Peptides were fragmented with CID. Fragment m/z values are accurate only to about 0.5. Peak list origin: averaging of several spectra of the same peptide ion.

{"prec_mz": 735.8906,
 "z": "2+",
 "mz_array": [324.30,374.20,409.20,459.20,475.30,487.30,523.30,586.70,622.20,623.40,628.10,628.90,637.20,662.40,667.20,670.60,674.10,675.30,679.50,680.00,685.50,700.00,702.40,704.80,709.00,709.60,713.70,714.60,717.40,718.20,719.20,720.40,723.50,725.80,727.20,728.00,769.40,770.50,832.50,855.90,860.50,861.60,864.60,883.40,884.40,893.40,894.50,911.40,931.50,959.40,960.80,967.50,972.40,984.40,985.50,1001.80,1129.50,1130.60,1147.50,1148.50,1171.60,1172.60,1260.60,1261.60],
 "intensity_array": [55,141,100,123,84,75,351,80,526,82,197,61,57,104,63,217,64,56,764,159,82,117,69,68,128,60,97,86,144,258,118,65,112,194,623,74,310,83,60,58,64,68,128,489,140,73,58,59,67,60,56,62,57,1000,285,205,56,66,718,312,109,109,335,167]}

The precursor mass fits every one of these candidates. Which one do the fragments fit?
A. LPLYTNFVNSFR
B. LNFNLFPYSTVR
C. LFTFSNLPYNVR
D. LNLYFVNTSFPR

A, i.e. LPLYTNFVNSFR. The b and y ions that match come to 12 for A, 2 for B, 1 for C and 5 for D.

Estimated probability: 99%
Peak assignments: 984.40 [y8], 679.50 [y11^2+], 1147.50 [y9], 727.20 [prec-H2O^2+], 622.20 [y5], 883.40 [y7], 523.30 [y4], 1260.60 [y10], 1148.50 [y9 M+1], 769.40 [y6], 985.50 [y8 M+1], 1261.60 [y10 M+1], 884.40 [y7 M+1], 459.20 [a4], 409.20 [y3], 770.50 [y6 M+1], 487.30 [b4], 702.40 [b6], 931.50 [b8-NH3], 1130.60 [y9-NH3], 967.50 [y8-NH3], 832.50 [b7-NH3], 1129.50 [y9-H2O], 324.30 [b3]